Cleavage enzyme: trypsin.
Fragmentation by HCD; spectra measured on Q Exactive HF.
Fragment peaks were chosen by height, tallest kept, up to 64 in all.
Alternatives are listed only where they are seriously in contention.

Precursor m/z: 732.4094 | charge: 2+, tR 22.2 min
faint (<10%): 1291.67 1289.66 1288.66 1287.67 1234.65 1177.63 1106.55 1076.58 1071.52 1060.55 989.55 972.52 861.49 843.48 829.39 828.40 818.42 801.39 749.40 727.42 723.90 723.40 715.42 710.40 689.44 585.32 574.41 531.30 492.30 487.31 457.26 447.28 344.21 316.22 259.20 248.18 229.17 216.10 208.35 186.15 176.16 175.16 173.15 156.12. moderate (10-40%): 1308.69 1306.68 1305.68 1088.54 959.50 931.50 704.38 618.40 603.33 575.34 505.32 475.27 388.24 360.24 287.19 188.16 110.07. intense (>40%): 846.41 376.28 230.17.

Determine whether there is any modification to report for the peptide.
Yes. Modification(s): a TMT 6/10/11-plex tag on the N-terminus and a TMT 6/10/11-plex tag on K9.

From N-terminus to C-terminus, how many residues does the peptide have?
A total of 9 residues.

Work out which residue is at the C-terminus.
Lysine (K)

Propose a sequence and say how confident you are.
[+229.1629]-GTSQENIEK[+229.1629]
Conf.: confident
Not ruled out: none

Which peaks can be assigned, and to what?
internal-SQ 216.10
cleaved tag 230.17
a1 259.20
b1 287.19
a2 360.24
y1 376.28
b2 388.24
a3 447.28
b3-H2O 457.26
b3 475.27
y2-H2O 487.31
y2 505.32
a4 575.34
b4-H2O 585.32
b4 603.33
y3 618.40
y4-NH3 715.42
parent-H2O++ 723.40
parent-NH3++ 723.90
a6 818.42
b6-H2O 828.40
b6-NH3 829.39
y5-H2O 843.48
b6 846.41
y5 861.49
a7 931.50
b7 959.50
y6-NH3 972.52
y6 989.55
a8 1060.55
b8-NH3 1071.52
y7 1076.58
b8 1088.54
y8 1177.63